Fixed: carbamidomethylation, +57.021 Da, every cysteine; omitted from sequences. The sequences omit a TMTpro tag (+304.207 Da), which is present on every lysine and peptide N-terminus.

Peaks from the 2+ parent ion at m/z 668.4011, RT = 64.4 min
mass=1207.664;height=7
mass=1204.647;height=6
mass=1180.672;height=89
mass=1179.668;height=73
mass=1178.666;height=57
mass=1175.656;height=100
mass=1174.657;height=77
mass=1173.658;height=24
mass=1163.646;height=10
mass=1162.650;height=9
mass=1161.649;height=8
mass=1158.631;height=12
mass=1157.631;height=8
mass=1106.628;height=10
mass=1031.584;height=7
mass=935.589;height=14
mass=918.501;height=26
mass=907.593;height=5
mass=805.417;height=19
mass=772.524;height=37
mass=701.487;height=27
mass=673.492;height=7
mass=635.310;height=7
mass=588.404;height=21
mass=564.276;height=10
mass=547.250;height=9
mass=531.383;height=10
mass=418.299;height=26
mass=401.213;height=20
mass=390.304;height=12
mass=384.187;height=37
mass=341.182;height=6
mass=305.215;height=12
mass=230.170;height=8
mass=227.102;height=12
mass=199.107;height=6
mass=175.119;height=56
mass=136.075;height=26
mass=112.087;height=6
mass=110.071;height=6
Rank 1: LLGLAYPER [0.99]
Molecular formula: C56[13C]7H103N13[15N]2O16
Mass error: -0.5 ppm
Intensity explained: 42%
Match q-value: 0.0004
Protein match: ATP-binding cassette sub-family B member 10, mitochondrial (ABCB10, Q9NRK6)
Residues: 160-168
Neutral mass: 1334.788 Da
Residues the ladder does not order: P7-E8
Peaks accounted for: 112.087 imm(R-NH3); 136.075 imm(Y); 175.119 y1+; 305.215 tag ion; 384.187 y3-NH3+; 390.304 a1+; 401.213 y3+; 418.299 b1+; 531.383 b2+; 547.250 y4-NH3+; 564.276 y4+; 588.404 b3+; 635.310 y5+; 673.492 a4+; 701.487 b4+; 772.524 b5+; 805.417 y7+; 907.593 a6+; 918.501 y8+; 935.589 b6+

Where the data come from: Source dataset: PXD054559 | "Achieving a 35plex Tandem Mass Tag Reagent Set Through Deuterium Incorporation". Taxon: Homo sapiens. Sample details: material: cells. Proteins were proteolysed with trypsin. The technique used to fragment the peptides was HCD.